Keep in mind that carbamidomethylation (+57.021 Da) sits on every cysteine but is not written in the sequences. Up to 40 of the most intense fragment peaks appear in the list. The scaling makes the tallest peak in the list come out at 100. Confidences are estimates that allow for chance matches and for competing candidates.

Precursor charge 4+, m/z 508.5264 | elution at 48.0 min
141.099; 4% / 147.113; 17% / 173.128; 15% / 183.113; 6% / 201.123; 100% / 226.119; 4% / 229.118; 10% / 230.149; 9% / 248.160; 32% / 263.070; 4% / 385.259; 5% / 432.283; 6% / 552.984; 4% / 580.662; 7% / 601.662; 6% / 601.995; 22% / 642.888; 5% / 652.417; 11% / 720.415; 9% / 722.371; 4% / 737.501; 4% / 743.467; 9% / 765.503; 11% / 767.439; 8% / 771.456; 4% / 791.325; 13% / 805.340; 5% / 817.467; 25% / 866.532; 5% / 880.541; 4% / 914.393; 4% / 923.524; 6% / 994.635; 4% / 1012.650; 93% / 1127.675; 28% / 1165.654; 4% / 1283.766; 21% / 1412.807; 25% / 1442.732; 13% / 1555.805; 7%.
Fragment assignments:
  147.113 y1 +K
  248.160 y2 +T
  432.283 y4 +AI
  743.467 y7 +PTI
  1012.650 y9 +LR
  1127.675 y10 +D
  1283.766 y12 +GV
  1412.807 y13 +E
  601.662 y16 3+ +M(+15.99)DK
  229.118 b2 +DL
  805.340 b7
  230.149 y2-H2O
  994.635 y9-H2O
  201.123 a2
  263.070 int. M(+15.99)D
Leading candidate: DLM(+15.99)DKEGVDLRPTIAITK
Certainty: almost certain, 99%
Next best: n/a
Chemical formula: C87H151N23O30S
Bonds covered: 10 of 17
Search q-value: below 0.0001
From protein: GTP cyclohydrolase II (SMACR_07018, A0A8S8ZCW7)
Taxon: Sordaria macrospora
Measured neutral mass: 2030.076 Da
Order not fixed by the main ion series: D1-L2, M3-K5, L10-R11, P12-I14, A15-I16

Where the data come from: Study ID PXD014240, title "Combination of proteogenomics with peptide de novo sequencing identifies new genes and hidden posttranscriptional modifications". Sample organism: Sordaria macrospora. Sample details: strain: R19027 (wild type); genotype: wild type; genome: PRJNA391581; material: mycelium; time: 7 days; medium: BMM liquid medium; method: trypsin digestion, pH 8. Enzyme: trypsin.